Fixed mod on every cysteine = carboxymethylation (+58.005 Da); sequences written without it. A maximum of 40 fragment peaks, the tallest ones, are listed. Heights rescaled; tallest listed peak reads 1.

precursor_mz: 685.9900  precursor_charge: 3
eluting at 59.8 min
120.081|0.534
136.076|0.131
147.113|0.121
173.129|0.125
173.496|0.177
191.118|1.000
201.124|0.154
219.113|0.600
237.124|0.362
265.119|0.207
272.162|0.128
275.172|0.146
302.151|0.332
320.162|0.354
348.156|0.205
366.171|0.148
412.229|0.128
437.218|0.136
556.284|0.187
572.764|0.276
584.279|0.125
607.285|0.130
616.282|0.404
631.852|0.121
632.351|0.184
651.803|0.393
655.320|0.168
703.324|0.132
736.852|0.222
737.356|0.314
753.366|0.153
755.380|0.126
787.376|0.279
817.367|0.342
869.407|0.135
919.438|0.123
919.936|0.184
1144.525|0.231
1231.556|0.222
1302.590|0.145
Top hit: AFTYTVAASGGGGVNM(+15.99)GSHQK
Certainty: 0.99
Competing matches: none in contention
Mods: oxidation on M16; Mass error: +0.1 ppm; Explained intensity: 89%; Bonds covered: 13 of 20; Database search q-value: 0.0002; Protein: Gamma-adducin (ADD3, Q9UEY8); Protein positions: 343-363; Neutral mass: 2054.948 Da; Residues the ladder does not order: A1-F2, V6-A7, G10-V14, G17-S18
Assignments:
a2: 191.12
b2: 219.11
imm(F): 120.08
y13^2+: 616.28
y14^2+: 651.80
int(TY-CO): 237.12
b3: 320.16
y7: 817.37
b3-H2O: 302.15
y16^2+ isotope: 737.36
y17^2+: 787.38
y12^2+: 572.76
y12: 1144.53
y13: 1231.56
y16^2+: 736.85
int(TY): 265.12
int(TYT-H2O): 348.16
y5: 556.28
y19^2+ isotope: 919.94
int(TV): 201.12
y7-CH4SO: 753.37
int(TYT): 366.17
y2: 275.17
y14: 1302.59
y6: 703.32
imm(Y): 136.08
y3: 412.23
int(TVA): 272.16
y17-CH4SO^2+: 755.38
b5: 584.28
int(TV-CO): 173.13
y19^2+: 919.44
y1: 147.11

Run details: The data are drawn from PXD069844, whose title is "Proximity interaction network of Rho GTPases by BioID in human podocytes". Organism(s): Homo sapiens. Doxycycline-induced BirA-Rho GTPase, 50 uM biotin 16 h, RIPA lysis, streptavidin pulldown, gel stacking band, trypsin digestion, nanoLC 3 h gradient, Orbitrap Fusion HCD, Mascot search. Conditions of this sample: material: immortalized podocytes, streptavidin pulldown; treatment: BioID bait Rac1; genotype: nucleotide-free mutant. Digestion: trypsin. The instrument in this experiment was Orbitrap Fusion.